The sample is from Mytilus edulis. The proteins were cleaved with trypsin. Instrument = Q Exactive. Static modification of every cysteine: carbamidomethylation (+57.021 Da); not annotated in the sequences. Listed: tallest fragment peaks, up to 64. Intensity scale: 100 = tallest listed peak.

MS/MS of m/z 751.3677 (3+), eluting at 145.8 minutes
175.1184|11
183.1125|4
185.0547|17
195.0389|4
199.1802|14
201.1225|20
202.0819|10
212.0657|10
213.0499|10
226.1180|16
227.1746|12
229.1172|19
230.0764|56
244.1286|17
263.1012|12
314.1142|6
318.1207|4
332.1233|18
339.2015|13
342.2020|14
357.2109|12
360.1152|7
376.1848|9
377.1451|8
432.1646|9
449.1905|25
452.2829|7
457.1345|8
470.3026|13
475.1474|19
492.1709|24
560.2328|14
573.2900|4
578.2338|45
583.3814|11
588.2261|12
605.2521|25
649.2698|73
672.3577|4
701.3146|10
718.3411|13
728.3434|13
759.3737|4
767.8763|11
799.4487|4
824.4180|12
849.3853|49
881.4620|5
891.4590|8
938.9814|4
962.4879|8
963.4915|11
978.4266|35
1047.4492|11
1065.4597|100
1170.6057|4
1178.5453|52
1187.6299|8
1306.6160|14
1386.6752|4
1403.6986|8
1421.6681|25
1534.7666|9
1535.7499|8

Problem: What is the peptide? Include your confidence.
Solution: DNFDLIIDKLSEVTAENCR
Est. probability: 99%

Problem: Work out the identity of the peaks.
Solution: y9 1065.4597; y5 649.2698; b2 230.0764; y10 1178.5453; y7 849.3853; y4 578.2338; y8 978.4266; b5 605.2521; y3 449.1905; y12 1421.6681; b4 492.1709; LS internal 201.1225; DL internal 229.1172; b4-NH3 475.1474; DK internal 244.1286; DLI internal 342.2020; LI-CO internal 199.1802; b6 718.3411; IDK internal 357.2109; FD internal 263.1012; b5-NH3 588.2261; LI internal 227.1746; y14++ 824.4180; y9-H2O 1047.4492; y13++ 767.8763; y1 175.1184; b2-NH3 213.0499; b2-H2O 212.0657; b6-NH3 701.3146; a2 202.0819; FDL internal 376.1848; y3-NH3 432.1646; b3 377.1451; b10 1187.6299; b12 1403.6986; b3-NH3 360.1152; LS-H2O internal 183.1125; b10-NH3 1170.6057; b12-NH3 1386.6752; y2-NH3 318.1207

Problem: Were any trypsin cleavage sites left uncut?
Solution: Yes, 1; the enzyme did not cut after K9.

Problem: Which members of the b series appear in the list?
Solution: b2, b3, b4, b5, b6, b10 and b12.

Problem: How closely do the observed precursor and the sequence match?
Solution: By calculation the m/z is 751.3670, which means an error of +1.0 ppm.

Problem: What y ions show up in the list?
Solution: y1, y3, y4, y5, y7, y8, y9, y10, y12, y13 and y14.